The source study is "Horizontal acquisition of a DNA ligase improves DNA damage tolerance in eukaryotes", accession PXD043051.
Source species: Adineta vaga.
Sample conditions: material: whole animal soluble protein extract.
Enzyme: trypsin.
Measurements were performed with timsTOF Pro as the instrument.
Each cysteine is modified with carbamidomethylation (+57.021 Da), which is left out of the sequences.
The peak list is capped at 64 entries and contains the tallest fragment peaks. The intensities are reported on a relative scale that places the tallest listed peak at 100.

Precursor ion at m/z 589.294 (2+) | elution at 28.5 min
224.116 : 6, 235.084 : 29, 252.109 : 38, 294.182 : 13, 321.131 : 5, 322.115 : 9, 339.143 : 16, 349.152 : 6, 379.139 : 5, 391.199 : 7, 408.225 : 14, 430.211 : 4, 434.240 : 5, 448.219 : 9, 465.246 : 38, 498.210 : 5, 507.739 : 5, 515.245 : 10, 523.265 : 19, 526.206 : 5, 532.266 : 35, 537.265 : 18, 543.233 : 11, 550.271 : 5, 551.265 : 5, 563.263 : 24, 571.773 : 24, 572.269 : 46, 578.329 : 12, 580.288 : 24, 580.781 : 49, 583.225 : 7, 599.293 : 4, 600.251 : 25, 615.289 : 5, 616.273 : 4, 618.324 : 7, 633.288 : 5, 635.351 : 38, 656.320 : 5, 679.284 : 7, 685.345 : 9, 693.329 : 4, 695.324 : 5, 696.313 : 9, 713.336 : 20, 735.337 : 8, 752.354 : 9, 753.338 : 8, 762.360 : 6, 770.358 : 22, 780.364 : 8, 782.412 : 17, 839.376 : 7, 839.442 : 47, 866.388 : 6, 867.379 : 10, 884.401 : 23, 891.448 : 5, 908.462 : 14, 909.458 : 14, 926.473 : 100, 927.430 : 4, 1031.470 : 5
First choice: NHSGFGIGNFK
Chance of being right: 0.99
PTMs: none; Intensity explained: 75%; Cleavages seen: 9 of 10; Precursor neutral mass: 1176.573 Da; Order taken from the database: G4-F5
Identified fragments: y9 at 926.473 | precursor-NH3 2+ at 580.781 | y8 at 839.442 | y6 at 635.351 | y4 at 465.246 | b2 at 252.109 | y10 2+ at 532.266 | b2-NH3 at 235.084 | b6 at 600.251 | precursor-H2O 2+ at 580.288 | b9 at 884.401 | b8 at 770.358 | b7 at 713.336 | y10-H2O 2+ at 523.265 | b3 at 339.143 | y9-H2O isotope at 909.458 | y3 at 408.225 | y9-H2O at 908.462 | y2 at 294.182 | y5 at 578.329 | b5 at 543.233 | b9-NH3 at 867.379 | a7 at 685.345 | b3-NH3 at 322.115 | y4-NH3 at 448.219 | b7-NH3 at 696.313 | b8-H2O at 752.354 | b8-NH3 at 753.338 | y3-NH3 at 391.199 | y6-NH3 at 618.324 | b6-NH3 at 583.225 | internal SGFG at 349.152 | b9-H2O at 866.388 | a2 at 224.116 | b5-NH3 at 526.206 | b7-H2O at 695.324 | b10 at 1031.470 | b3-H2O at 321.131 | b4-NH3 at 379.139